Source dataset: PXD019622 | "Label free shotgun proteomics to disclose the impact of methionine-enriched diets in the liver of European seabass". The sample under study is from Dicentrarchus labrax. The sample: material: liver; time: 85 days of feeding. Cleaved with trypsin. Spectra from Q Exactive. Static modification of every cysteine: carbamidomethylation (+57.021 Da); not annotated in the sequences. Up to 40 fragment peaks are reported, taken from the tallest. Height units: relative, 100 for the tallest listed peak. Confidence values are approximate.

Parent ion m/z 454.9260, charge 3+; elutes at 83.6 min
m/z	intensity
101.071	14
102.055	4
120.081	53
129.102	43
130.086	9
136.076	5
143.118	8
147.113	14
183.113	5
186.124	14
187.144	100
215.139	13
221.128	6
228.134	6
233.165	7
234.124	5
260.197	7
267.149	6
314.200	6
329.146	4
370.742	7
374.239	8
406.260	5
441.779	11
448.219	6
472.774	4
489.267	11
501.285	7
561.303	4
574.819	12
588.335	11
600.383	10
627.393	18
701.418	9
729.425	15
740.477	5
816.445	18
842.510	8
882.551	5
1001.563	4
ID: TLFGKDLVDNLK
P(correct): 0.99
Mods: none
Precursor error: +0.5 ppm
Protein: Annexin (anxa5b, A0A8C4I3K7)
Residues whose order the peaks leave open: T1-L2
Ions assigned:
  120.081 immonium F
  129.102 y1-H2O
  130.086 y1-NH3
  147.113 y1
  186.124 internal-GK
  187.144 a2
  215.139 b2
  228.134 internal-NL
  260.197 y2
  329.146 internal-VDN
  374.239 y3
  448.219 internal-FGKD
  472.774 y8 2+
  489.267 y4
  501.285 y9 2+
  574.819 y10 2+
  588.335 y5
  701.418 y6
  816.445 y7
  1001.563 y9